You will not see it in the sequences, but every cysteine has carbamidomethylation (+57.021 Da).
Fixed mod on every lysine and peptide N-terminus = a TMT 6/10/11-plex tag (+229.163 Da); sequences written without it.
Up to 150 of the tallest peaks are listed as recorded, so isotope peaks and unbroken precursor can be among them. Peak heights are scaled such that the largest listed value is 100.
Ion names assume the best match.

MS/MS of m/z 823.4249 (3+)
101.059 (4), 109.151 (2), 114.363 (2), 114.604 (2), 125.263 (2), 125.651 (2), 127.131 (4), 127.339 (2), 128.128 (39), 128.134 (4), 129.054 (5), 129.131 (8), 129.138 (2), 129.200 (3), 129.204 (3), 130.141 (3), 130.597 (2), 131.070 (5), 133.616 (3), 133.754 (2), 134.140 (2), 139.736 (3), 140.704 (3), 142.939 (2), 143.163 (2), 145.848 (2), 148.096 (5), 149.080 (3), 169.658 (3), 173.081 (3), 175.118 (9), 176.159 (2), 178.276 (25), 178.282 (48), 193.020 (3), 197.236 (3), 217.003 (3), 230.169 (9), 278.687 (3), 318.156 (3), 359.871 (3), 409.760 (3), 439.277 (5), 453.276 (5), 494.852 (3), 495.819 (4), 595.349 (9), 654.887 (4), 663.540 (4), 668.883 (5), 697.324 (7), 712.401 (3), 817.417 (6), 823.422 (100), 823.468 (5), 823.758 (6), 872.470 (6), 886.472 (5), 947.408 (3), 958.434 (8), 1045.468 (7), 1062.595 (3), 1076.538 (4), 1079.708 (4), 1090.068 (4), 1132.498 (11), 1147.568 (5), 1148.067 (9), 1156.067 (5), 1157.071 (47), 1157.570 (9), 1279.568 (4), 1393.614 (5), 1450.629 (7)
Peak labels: 175.118 y1 +R, 697.324 y7, 958.434 y10 +GGF, 1045.468 y11 +S, 1132.498 y12 +S, 1279.568 y13 +F, 1393.614 y15 +GG, 1450.629 y16 +G, 1076.538 y21²⁺, 409.760 b4²⁺, 453.276 b5²⁺ +S, 595.349 b9²⁺, 668.883 b10²⁺ +F, 712.401 b11²⁺ +S, 886.472 b15²⁺, 1147.568 b21²⁺, 817.417 precursor-H2O³⁺, 823.422 precursor³⁺, 230.169 whole tag, 127.131 reporter ion, 128.128 reporter ion, 128.134 reporter ion, 129.131 reporter ion, 129.138 reporter ion, 130.141 reporter ion, 823.758 precursor³⁺ 13C, 1148.067 b21²⁺ 13C
Peptide: SSKGSIGGGFSSGGFSGGSFSR (0.50) / SSKGSLGGGFSSGGFSGGSFSR (0.50)
Leucine and isoleucine cannot be told apart here.
Neutral mass: 2467.253 Da

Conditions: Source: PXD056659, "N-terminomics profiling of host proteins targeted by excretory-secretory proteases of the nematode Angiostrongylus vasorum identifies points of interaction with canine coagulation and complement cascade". Species in the dataset: Canis lupus familiaris and Angiostrongylus vasorum. Conditions of this sample: material: serum; health: healthy; tmt channels: Angiostrongylus vasorum ESP-treated and PBS control, 5 dogs each; extract: post-polymer N-terminal peptides (TAILS). Digestion was done with trypsin. The instrument in this experiment was Orbitrap Fusion Lumos; ions were fragmented by HCD.